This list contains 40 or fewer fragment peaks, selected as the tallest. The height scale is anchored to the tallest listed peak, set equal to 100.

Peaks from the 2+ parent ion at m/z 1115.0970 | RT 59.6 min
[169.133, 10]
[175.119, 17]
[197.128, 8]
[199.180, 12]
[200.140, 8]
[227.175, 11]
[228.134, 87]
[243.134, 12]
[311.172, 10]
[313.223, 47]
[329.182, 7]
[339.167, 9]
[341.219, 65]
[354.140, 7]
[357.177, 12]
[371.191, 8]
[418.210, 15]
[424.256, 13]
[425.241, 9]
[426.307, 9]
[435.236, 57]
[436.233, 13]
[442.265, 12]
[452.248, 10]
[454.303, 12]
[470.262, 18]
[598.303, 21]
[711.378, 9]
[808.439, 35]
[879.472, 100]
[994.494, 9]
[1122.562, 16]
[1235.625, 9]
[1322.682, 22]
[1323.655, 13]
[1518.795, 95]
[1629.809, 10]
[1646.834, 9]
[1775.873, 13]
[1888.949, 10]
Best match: GGLLIEQPVSIQDAPLYPYR
Confidence: weak, 50%
Also possible: GGLIIEQPVSIQDAPLYPYR [weak, 50%]
The I/L forms fit the peaks equally well.
Marked peaks for the first candidate: PV-CO internal at 169.133 | y1 at 175.119 | PV internal at 197.128 | LL-CO internal at 199.180 | a3 at 200.140 | LL internal at 227.175 | b3 at 228.134 | IE internal at 243.134 | SIQ-H2O internal at 311.172 | a4 at 313.223 | SIQ internal at 329.182 | b4 at 341.219 | IQD internal at 357.177 | IEQ internal at 371.191 | y3-NH3 at 418.210 | a5 at 426.307 | y3 at 435.236 | b5 at 454.303 | y4 at 598.303 | y5 at 711.378 | y6 at 808.439 | y7 at 879.472 | y8 at 994.494 | y9 at 1122.562 | y10 at 1235.625 | y11 at 1322.682 | b15 at 1518.795 | y14-NH3 at 1629.809 | y14 at 1646.834 | y15 at 1775.873 | y16 at 1888.949

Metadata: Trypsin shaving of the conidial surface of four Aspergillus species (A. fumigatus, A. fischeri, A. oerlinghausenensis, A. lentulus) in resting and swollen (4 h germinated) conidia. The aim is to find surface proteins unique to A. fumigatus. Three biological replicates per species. Conditions of this sample: material: conidial surface peptides (trypsin shaving); medium: potato dextrose agar. Digestion protease: trypsin. Instrument: Q Exactive HF.